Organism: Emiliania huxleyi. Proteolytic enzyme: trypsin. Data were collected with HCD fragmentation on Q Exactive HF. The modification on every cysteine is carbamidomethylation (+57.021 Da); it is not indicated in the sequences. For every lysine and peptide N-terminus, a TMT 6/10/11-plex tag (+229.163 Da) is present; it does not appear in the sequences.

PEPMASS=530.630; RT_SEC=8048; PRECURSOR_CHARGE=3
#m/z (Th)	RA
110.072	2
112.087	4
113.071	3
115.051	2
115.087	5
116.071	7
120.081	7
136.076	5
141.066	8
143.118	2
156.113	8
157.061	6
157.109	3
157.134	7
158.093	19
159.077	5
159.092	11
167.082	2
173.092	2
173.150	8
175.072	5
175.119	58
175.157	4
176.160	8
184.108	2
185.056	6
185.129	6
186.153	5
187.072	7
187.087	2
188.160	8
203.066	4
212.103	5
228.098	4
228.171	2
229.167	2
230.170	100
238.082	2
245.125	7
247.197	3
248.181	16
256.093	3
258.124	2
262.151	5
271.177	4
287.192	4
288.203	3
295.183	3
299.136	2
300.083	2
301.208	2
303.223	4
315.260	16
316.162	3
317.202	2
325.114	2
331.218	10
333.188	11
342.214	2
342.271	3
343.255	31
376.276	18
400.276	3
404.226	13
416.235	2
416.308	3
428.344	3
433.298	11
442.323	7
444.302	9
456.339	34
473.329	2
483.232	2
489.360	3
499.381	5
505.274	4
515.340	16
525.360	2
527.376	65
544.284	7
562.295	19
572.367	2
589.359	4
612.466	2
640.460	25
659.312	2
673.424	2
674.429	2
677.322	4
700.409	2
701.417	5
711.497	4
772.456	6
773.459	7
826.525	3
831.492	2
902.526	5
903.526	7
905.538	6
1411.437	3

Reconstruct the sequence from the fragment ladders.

Precursor m/z 530.630 at 3+ works out to 1588.868 Da neutral mass.

y ladder as read from the C-terminus, with water plus a proton (19.018) as the base:
y1 175.119: +156.101 = R
y2 262.151: +87.032 = S
y3 333.188: +71.037 = A
y4 404.226: +71.038 = A
y5 505.274: +101.048 = T
y6 562.295: +57.021 = G
y7 677.322: +115.027 = D
The last y ion falls 912.55 short of MH+, which corresponds to residues left unassigned

b ladder (N-terminus first), start = proton (1.007):
b1 343.255: +342.248 = L/I with the terminal +229.16
b2 456.339: +113.084 = L/I
b3 527.376: +71.037 = A
b4 640.460: +113.084 = L/I
b5 711.497: +71.037 = A
b6 826.525: +115.028 = D

Joining the ladders at b 826.525 and y 677.322: 87.04 = S

The matched peptide reads ILALADSDGTAASR and has a calculated mass of 1588.862 Da. Caveat: nothing in these steps tells L from I.

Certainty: 0.99
Fragment annotation: 230.170 (cleaved tag); 527.376 (b3); 175.119 (y1); 456.339 (b2); 343.255 (b1); 640.460 (b4); 158.093 (y1-NH3); 562.295 (y6); 315.260 (a1); 404.226 (y4); 333.188 (y3); 141.066 (int. GT-H2O); 157.134 (int. LA-CO); 187.072 (int. AD); 544.284 (y6-H2O); 245.125 (y2-NH3); 185.129 (int. LA); 185.056 (int. DS-H2O); 499.381 (a3); 175.072 (int. DS-CO); 262.151 (y2); 159.077 (int. GT); 711.497 (b5); 112.087 (immonium R-NH3); 505.274 (y5); 677.322 (y7); 203.066 (int. DS); 157.109 (y1-H2O); 316.162 (y3-NH3); 428.344 (a2); 826.525 (b6); 612.466 (a4); 659.312 (y7-H2O); 173.092 (int. TA)